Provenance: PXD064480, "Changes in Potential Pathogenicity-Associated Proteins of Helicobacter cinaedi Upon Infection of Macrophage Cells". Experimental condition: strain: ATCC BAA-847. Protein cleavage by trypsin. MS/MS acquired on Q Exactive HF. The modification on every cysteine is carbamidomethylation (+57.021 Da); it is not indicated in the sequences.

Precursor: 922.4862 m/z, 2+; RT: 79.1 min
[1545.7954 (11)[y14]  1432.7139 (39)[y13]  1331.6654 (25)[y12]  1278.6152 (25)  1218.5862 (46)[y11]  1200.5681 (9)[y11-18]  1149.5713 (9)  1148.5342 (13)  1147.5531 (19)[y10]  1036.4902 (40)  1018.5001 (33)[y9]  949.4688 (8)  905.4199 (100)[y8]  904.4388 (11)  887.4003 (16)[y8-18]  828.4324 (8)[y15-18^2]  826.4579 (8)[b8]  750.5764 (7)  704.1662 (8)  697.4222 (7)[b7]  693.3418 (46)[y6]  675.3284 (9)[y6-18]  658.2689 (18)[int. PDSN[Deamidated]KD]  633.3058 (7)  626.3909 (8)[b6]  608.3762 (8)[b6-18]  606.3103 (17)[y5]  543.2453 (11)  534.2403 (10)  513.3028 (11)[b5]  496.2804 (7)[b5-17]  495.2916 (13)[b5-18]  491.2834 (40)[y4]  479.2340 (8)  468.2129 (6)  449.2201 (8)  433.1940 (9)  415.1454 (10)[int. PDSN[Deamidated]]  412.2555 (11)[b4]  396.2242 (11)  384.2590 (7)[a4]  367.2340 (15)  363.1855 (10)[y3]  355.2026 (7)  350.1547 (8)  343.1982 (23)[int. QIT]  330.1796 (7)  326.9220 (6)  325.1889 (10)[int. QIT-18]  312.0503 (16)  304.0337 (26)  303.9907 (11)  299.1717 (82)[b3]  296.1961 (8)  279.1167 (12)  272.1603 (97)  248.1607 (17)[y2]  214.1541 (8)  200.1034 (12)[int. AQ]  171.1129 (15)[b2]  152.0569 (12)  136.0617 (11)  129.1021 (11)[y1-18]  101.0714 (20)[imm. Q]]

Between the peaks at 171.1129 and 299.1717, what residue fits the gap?
Observed 128.0588, residue mass 128.0586, matched to glutamine (Q).

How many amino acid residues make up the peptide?
It contains 17 residues.

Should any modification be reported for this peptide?
Yes, it bears deamidation on N13.

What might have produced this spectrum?
VAQITLAELPDSN[Deamidated]KDTK (very strong)

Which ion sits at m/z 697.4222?
m/z: 697.4222 | Ion: b7 | Description: the first 7 residues (VAQITLA), charge 1+

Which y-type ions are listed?
y2, y3, y4, y5, y6, y8, y9, y10, y11, y12, y13 and y14.

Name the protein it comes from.
Serine protease Do (htrA, A0AAI8QHA8), residues 362 to 378.

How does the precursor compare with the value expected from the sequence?
Taking 922.4860 as the calculated m/z, the error equals +0.2 ppm.